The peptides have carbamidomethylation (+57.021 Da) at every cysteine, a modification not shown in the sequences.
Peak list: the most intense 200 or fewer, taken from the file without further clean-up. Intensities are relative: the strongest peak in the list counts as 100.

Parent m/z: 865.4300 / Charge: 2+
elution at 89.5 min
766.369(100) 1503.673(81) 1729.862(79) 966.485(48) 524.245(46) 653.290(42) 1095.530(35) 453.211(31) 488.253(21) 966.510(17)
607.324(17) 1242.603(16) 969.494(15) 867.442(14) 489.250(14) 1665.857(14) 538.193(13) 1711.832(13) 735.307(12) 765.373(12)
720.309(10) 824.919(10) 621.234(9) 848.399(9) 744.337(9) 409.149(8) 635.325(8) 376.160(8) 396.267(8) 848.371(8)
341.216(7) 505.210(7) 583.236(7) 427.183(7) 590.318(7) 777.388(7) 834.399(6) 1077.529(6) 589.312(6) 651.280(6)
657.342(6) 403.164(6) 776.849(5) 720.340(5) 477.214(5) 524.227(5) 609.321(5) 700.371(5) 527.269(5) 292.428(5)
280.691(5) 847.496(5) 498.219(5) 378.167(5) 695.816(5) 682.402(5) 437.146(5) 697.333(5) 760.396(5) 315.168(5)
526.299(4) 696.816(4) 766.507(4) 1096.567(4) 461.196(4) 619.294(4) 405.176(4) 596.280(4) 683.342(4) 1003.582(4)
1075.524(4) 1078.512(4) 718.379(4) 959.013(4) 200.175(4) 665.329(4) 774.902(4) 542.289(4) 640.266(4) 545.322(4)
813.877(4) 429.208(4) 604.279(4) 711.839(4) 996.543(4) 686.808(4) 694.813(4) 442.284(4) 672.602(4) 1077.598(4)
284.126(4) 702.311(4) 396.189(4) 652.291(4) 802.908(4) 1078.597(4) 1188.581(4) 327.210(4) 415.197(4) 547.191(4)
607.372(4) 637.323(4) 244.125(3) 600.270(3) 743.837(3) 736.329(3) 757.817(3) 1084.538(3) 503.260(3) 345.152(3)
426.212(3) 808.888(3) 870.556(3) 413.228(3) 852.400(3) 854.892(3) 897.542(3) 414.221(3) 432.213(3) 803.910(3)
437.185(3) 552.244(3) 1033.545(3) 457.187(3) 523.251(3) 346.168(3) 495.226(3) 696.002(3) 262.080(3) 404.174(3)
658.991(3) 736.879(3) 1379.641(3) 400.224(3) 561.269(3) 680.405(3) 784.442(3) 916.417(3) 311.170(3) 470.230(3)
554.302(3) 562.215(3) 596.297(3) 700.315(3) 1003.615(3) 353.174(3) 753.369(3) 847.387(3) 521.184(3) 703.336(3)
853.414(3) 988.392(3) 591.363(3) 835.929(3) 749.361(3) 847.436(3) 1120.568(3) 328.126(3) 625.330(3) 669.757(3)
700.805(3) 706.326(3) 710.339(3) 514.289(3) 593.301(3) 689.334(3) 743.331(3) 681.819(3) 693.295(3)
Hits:
#1 LLNM(+15.99)FETVIEAYDR | 99%
Modifications: oxidation on M4; Theoretical neutral mass: 1728.8393 Da; Precursor error: +3.6 ppm; Cleavages seen: 10 of 13; Species: Schizosaccharomyces pombe; Precursor neutral mass: 1728.845 Da; Order not fixed by the main ion series: T7-V8, Y12-R14
Peak identities: 341.216 (b3); 378.167 (int FET); 453.211 (y3); 488.253 (b4); 524.245 (y4); 538.193 (int NM(+15.99)FE); 607.324 (a5); 635.325 (b5); 653.290 (y5); 686.808 (y11-NH3++); 743.331 (y12-H2O++); 743.837 (y12-NH3++); 766.369 (y6); 808.888 (y13++); 847.387 (b7-H2O); 847.436 (y7-H2O); 848.399 (b7-NH3); 966.485 (y8); 1077.529 (y9-H2O); 1078.512 (y9-NH3); 1095.530 (y9); 1188.581 (b10-H2O); 1242.603 (y10); 1503.673 (y12)

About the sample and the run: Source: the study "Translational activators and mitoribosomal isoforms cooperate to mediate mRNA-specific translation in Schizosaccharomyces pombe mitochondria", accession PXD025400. Sample: Schizosaccharomyces pombe 927. Recorded for this sample: material: mitochondria; extract: anti-cMyc immunoprecipitate. Protease used: trypsin. Source instrument: timsTOF Pro.